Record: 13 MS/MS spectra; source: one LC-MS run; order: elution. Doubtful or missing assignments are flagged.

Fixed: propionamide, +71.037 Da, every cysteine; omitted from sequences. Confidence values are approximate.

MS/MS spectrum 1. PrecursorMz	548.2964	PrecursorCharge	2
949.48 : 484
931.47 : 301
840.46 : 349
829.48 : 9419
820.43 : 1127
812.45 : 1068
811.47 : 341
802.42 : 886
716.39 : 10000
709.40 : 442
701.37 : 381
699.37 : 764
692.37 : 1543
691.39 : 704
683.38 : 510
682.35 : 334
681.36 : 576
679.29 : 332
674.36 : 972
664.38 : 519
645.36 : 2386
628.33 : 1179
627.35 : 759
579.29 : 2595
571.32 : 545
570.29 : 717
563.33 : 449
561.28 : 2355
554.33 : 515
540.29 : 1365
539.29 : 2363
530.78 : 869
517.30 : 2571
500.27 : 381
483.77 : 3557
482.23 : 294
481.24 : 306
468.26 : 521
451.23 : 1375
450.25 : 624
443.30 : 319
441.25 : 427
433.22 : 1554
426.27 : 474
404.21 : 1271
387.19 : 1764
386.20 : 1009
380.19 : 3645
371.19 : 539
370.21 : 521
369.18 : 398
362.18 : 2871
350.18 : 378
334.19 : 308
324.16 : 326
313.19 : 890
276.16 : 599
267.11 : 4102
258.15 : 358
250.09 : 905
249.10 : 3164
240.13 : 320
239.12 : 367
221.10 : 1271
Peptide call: EHLAQLQEK
ID confidence: 99%
Identified fragments: y2 = 276.16; y3 = 404.21; y4 = 517.30; y5 = 645.36; y6 = 716.39; y7 = 829.48; y8^2+ = 483.77; b2 = 267.11; b3 = 380.19; b4 = 451.23; b5 = 579.29; b6 = 692.37; b7 = 820.43; b8 = 949.48; y2-18 = 258.15; y3-18 = 386.20; y3-17 = 387.19; y4-17 = 500.27; y5-18 = 627.35; y5-17 = 628.33; y6-17 = 699.37; y6-17^2+ = 350.18; y7-18 = 811.47; y7-17 = 812.45; b2-18 = 249.10; b3-18 = 362.18; b4-18 = 433.22; b5-18 = 561.28; b6-18 = 674.36; b7-18 = 802.42; b8-18 = 931.47; a2 = 239.12; a6 = 664.38; parent-18^2+ = 539.29; LAQ internal = 313.19; QLQ internal = 370.21; LQE internal = 371.19; LAQL internal = 426.27; AQLQ internal = 441.25; HLAQ internal = 450.25

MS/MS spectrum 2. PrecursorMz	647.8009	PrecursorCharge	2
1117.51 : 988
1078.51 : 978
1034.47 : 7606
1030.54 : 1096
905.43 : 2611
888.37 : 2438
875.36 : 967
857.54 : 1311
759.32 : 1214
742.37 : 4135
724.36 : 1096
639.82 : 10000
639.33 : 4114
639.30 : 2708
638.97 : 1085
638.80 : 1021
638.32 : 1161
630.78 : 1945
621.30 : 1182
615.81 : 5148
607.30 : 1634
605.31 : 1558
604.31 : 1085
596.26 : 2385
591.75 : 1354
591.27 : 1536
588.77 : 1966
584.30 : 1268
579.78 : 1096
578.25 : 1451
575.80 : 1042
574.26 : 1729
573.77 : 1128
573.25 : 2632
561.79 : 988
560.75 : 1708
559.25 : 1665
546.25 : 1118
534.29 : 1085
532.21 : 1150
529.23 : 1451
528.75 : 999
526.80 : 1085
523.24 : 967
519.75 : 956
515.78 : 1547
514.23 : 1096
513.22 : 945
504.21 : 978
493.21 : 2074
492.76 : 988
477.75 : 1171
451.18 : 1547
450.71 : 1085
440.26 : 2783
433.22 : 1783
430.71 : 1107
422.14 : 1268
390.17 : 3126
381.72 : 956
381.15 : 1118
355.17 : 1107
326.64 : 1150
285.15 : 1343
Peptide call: LM[Oxidation]EYCQHGVK
ID confidence: 90%
Identified fragments: y4 = 440.26; y6 = 742.37; y7 = 905.43; y8 = 1034.47; b3 = 390.17; y9-64 = 1117.51; parent-18^2+ = 638.80

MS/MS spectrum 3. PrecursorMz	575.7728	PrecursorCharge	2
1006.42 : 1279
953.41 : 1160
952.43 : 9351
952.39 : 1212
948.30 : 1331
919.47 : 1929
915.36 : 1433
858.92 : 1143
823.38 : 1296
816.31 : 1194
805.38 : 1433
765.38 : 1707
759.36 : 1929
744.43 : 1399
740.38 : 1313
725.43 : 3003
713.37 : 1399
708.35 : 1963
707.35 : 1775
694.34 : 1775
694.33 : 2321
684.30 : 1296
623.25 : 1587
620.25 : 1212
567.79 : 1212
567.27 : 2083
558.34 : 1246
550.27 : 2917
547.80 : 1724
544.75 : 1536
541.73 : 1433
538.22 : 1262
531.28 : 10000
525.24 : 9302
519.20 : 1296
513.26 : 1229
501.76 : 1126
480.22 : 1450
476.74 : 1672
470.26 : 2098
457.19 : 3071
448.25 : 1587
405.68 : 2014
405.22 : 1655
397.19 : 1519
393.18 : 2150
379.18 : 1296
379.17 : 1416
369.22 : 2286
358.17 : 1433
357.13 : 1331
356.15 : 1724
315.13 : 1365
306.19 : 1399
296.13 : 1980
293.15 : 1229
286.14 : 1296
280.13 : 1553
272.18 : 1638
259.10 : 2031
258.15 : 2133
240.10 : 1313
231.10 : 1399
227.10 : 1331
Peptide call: TPEEYPESAK
ID confidence: 99%
Identified fragments: y5 = 531.28; y6 = 694.34; y7 = 823.38; y8 = 952.43; y9^2+ = 525.24; b4 = 457.19; b5 = 620.25; y5-18 = 513.26; y7-18 = 805.38

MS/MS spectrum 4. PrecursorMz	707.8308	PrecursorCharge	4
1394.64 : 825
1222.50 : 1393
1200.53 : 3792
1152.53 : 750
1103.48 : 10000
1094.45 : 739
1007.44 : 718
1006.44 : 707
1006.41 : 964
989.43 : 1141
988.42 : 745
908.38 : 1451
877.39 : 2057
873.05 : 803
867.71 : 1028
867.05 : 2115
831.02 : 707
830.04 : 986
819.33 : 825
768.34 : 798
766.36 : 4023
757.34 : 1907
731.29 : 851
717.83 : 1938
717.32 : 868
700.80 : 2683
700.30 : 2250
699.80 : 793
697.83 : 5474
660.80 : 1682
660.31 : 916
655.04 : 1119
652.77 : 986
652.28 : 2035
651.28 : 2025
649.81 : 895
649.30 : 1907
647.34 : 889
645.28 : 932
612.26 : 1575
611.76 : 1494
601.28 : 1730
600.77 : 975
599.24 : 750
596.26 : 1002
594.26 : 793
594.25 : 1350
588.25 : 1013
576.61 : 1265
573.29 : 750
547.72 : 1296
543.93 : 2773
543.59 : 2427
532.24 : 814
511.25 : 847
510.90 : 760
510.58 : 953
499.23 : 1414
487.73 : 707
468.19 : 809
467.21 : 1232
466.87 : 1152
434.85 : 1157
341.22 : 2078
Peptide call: VIQWCTHHKDDPPPPEDDENKEK
ID confidence: 90%
Identified fragments: y5 = 647.34; y7 = 877.39; y8 = 1006.44; y9 = 1103.48; y10 = 1200.53; y10^2+ = 600.77; y11^2+ = 649.30; y12 = 1394.64; y12^2+ = 697.83; y20^3+ = 830.04; b3 = 341.22; b10^2+ = 660.31; b11^2+ = 717.83; b12^2+ = 766.36; b12^3+ = 511.25; b13^3+ = 543.59; y8-18 = 988.42; WCTH internal = 599.24; b13^3+ iso1 = 543.93; y8 iso1 = 1007.44

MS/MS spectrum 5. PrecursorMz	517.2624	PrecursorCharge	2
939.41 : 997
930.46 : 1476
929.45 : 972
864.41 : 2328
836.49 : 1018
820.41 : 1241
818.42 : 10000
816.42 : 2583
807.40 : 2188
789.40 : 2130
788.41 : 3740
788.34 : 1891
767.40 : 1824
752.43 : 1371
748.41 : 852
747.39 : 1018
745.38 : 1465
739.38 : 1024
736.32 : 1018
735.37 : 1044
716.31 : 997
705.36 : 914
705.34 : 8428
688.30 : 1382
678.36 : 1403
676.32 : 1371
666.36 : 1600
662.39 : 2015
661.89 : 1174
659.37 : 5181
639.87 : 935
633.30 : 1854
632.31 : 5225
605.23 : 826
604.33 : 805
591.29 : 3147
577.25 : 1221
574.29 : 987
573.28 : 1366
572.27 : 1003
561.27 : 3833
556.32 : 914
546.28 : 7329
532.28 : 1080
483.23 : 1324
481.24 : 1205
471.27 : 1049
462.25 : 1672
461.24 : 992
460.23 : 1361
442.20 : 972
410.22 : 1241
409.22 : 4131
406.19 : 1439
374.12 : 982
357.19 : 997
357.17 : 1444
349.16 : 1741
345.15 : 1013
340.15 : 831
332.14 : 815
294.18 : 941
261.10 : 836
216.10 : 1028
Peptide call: SQLNELCR
ID confidence: 99%
Identified fragments: y2 = 349.16; y3 = 462.25; y4 = 591.29; y5 = 705.34; y6 = 818.42; b2 = 216.10; b5 = 572.27; y2-17 = 332.14; y4-18 = 573.28; y5-17 = 688.30; y7-17 = 929.45; LNE internal = 357.17

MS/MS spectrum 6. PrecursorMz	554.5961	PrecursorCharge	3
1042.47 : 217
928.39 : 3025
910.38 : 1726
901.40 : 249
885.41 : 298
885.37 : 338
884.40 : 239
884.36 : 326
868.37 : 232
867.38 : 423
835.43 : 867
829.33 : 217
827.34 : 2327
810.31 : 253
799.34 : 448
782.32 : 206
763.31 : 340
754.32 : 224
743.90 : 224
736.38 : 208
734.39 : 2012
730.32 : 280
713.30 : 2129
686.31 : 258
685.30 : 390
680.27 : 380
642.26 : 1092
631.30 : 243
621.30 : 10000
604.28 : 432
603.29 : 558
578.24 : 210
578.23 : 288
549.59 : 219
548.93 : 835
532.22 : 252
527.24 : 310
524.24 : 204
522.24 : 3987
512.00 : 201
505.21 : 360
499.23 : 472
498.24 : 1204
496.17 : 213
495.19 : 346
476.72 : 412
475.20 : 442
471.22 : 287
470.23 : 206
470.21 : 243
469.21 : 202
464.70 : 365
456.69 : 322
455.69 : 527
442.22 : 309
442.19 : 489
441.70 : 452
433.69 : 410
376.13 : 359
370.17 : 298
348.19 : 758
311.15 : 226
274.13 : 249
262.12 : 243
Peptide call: FNAHGDANTIVCNSK
ID confidence: 99%
Identified fragments: y3 = 348.19; y4 = 522.24; y5 = 621.30; y5^2+ = 311.15; y6 = 734.39; y7 = 835.43; b2 = 262.12; b4 = 470.21; b5 = 527.24; b6 = 642.26; b7 = 713.30; b8 = 827.34; b9 = 928.39; b9^2+ = 464.70; y4-17 = 505.21; y5-18 = 603.29; y5-17 = 604.28; b8-17 = 810.31; b9-18 = 910.38; b9-18^2+ = 455.69; a7 = 685.30; parent-17^3+ = 548.93; CNS internal = 376.13; VCNS internal = 475.20

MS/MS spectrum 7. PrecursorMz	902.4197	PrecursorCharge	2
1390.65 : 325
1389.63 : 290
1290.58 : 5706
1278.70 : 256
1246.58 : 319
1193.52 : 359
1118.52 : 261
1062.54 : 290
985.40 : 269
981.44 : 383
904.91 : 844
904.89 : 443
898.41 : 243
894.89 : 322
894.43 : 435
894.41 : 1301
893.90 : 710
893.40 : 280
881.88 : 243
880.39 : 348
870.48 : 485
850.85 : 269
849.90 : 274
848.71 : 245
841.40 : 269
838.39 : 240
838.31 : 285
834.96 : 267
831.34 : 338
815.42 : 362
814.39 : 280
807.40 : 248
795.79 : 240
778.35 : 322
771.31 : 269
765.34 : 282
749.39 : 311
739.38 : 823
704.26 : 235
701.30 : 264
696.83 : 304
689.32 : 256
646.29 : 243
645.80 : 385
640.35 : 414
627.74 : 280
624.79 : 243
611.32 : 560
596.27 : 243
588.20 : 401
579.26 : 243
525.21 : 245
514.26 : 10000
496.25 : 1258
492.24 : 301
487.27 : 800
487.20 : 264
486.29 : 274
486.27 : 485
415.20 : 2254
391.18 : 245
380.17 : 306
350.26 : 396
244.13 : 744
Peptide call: GNDKVPGAWTEACEQK
ID confidence: 90%
Identified fragments: y6 = 778.35; y10 = 1193.52; y11 = 1290.58; y11^2+ = 645.80; y12 = 1389.63; b4 = 415.20; b5 = 514.26; b6 = 611.32; b8 = 739.38; b14^2+ = 765.34; b5-18 = 496.25; a5 = 486.27; parent-17^2+ = 893.90; parent-17^2+ iso1 = 894.41

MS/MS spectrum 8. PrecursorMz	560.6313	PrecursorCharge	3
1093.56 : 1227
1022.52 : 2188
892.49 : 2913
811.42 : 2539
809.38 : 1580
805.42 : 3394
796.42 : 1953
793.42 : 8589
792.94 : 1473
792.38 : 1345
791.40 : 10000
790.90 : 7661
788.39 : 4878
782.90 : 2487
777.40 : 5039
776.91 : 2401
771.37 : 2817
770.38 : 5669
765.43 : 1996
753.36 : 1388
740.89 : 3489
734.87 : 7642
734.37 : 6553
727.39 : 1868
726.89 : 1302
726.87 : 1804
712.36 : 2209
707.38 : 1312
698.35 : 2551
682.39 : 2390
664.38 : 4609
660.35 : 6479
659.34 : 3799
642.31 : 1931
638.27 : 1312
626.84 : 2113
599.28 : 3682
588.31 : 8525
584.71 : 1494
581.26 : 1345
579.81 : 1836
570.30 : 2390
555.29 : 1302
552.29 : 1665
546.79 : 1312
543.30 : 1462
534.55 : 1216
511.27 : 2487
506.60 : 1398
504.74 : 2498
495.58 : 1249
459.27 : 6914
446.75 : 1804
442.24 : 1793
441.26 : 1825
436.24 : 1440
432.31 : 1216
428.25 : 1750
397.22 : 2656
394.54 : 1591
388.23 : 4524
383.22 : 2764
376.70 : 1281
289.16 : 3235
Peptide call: SNTTALAEFGKYIHK
ID confidence: 30%
Next best: VLDNLAKSASEEYLK (prob. 10%)
More than one sequence is compatible with the scan.
Identified fragments, taking the likeliest candidate: y7 = 892.49; y7^2+ = 446.75; y8^2+ = 511.27; y9^2+ = 546.79; b6 = 588.31; b7 = 659.34; b8 = 788.39; b12^2+ = 642.31; b8-18 = 770.38

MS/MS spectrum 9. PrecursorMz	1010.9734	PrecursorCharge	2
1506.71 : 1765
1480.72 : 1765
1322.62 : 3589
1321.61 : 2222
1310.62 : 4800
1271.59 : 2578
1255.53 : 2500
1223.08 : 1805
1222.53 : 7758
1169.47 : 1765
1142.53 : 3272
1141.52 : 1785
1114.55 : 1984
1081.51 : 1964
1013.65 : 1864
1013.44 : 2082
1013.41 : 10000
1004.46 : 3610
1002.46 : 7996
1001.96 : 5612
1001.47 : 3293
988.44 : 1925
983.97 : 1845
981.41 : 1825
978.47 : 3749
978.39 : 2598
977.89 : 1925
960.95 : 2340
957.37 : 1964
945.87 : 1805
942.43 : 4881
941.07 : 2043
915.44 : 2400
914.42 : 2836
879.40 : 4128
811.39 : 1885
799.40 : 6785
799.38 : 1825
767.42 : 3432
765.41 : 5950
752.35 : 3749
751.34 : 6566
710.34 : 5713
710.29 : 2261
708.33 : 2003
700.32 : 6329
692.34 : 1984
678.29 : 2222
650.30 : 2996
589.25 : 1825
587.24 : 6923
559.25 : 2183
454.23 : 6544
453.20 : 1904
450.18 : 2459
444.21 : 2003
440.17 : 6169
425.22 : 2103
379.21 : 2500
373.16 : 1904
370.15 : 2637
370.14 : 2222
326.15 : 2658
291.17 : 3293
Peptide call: HGCAFLVDEVQTGGGCTGK
ID confidence: 99%
Identified fragments: y7 = 650.30; y8 = 751.34; y9 = 879.40; y10 = 978.47; y12 = 1222.53; y13 = 1321.61; y18^2+ = 942.43; b4 = 440.17; b5 = 587.24; b6 = 700.32; b7 = 799.38; b8 = 914.42; b10 = 1142.53; a5 = 559.25; parent-18^2+ = 1001.96; parent-17^2+ = 1002.46; GCAF internal = 450.18; y13 iso1 = 1322.62

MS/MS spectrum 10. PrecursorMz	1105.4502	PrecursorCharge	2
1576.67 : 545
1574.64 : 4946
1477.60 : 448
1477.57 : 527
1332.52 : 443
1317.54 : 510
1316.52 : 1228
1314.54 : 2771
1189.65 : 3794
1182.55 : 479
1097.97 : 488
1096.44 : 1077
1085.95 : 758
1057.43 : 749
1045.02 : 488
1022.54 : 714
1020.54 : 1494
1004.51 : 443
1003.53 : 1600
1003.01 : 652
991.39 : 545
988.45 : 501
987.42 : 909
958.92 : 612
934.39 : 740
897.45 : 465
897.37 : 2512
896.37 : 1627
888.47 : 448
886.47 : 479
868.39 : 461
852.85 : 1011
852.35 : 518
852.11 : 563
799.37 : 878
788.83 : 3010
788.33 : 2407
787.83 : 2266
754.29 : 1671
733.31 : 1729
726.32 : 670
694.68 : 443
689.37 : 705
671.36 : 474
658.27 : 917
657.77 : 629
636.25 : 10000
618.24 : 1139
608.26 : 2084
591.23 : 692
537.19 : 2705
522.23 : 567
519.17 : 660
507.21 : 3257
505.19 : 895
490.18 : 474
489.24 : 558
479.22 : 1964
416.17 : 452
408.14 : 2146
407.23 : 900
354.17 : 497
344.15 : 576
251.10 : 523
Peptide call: VEDYEPYPDDGMGYGDYPK
ID confidence: 90%
Identified fragments: y3 = 407.23; y7 = 799.37; y9 = 987.42; y12 = 1314.54; y12^2+ = 657.77; y13 = 1477.60; y14 = 1574.64; y14^2+ = 787.83; y15^2+ = 852.35; y17^2+ = 991.39; b4 = 507.21; b5 = 636.25; b6 = 733.31; b7 = 896.37; b5-18 = 618.24; a4 = 479.22; a5 = 608.26; parent-18^2+ = 1096.44; EDY internal = 408.14; DYEP internal = 505.19; EDYE internal = 537.19; y12^2+ iso1 = 658.27; y14^2+ iso1 = 788.33; y14^2+ iso2 = 788.83; y15^2+ iso1 = 852.85

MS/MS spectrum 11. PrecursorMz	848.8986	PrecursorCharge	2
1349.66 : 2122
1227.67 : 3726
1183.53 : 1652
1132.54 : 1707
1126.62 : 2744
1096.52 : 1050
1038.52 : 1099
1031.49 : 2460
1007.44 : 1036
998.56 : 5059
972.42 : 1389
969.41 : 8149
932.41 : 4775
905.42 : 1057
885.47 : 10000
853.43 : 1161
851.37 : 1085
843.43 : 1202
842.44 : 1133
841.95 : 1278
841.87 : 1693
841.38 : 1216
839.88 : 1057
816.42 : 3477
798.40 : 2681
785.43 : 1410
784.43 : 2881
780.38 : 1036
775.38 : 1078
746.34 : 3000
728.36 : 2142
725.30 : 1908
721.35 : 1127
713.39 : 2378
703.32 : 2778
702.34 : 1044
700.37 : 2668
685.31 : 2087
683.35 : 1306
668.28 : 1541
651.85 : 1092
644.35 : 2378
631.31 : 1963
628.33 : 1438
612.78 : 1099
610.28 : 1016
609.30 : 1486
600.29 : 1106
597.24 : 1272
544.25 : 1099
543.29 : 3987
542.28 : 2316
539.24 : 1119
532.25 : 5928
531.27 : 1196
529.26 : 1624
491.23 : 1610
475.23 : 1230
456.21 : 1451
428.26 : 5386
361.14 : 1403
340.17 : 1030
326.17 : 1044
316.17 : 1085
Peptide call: LLAEDWPFGAEM[Oxidation]CK
ID confidence: 90%
Identified fragments: y4 = 597.24; y5 = 668.28; y6 = 725.30; y8 = 969.41; b5 = 542.28; b6 = 728.36; y8-64 = 905.42; a6 = 700.37; parent-18^2+ = 839.88

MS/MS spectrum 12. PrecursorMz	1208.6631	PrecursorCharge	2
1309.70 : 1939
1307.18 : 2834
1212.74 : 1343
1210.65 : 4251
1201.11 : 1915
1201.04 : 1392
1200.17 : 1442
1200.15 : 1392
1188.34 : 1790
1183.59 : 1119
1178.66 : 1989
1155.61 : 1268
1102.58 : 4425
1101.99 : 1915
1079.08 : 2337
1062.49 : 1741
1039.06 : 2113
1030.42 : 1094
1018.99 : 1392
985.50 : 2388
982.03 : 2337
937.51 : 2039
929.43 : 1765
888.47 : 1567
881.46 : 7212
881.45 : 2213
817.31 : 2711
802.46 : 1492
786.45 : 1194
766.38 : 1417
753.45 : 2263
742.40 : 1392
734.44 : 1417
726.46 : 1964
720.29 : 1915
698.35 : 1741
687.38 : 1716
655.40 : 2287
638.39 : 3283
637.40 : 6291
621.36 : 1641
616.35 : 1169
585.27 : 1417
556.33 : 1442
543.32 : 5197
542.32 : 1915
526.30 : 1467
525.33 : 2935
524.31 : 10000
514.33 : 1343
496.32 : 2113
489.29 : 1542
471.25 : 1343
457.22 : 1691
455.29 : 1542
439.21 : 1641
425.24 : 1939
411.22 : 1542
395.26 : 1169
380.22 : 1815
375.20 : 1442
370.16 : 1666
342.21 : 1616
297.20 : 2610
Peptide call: VLELSIPASAEQIQHLAGAIAER
ID confidence: 90%
Identified fragments: y3 = 375.20; y6 = 616.35; y7 = 687.38; y9 = 937.51; y11 = 1178.66; y17^2+ = 881.46; y21^2+ = 1102.58; b3 = 342.21; b4 = 455.29; b5 = 542.32; b6 = 655.40; y4-17 = 471.25; b5-18 = 524.31; b6-18 = 637.40; b7-18 = 734.44; a5 = 514.33; parent-17^2+ = 1200.15

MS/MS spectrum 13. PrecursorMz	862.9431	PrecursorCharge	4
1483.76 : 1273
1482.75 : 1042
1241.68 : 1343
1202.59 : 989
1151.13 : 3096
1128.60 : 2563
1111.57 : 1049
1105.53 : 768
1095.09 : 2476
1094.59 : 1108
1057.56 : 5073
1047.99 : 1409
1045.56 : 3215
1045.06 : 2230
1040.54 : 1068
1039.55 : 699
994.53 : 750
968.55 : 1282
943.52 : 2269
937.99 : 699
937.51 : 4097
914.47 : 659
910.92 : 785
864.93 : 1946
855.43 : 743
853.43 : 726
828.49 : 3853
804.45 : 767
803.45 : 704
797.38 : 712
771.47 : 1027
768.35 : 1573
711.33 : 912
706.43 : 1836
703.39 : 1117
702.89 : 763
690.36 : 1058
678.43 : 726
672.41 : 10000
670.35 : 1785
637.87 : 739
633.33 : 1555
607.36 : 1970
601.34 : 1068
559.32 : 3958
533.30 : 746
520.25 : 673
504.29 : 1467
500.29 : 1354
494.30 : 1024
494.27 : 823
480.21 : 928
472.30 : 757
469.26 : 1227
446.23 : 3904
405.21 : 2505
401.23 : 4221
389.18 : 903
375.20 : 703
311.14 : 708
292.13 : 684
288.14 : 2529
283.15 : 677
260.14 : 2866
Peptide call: LYQVEYAM[Oxidation]EAIGHAGTCLGILANDGVLLAAER
ID confidence: 90%
Identified fragments: y3 = 375.20; y4 = 446.23; y5 = 559.32; y6 = 672.41; y7 = 771.47; y8 = 828.49; y9 = 943.52; y10 = 1057.56; y11 = 1128.60; y12 = 1241.68; b3 = 405.21; b4 = 504.29; b5 = 633.33; b19^2+ = 1047.99; y10-18 = 1039.55; y10-17 = 1040.54; y11-17 = 1111.57; CL-28 internal = 260.14; CL internal = 288.14; YQ internal = 292.13; TCL internal = 389.18

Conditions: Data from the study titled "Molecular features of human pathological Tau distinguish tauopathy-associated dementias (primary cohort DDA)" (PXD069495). Sample species: Homo sapiens. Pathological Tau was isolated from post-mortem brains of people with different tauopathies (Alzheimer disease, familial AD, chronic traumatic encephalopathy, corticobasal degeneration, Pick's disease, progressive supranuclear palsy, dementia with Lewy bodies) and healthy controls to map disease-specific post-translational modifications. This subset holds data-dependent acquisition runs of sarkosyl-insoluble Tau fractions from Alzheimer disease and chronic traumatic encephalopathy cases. Digestion was done with trypsin. Data were collected on timsTOF Pro.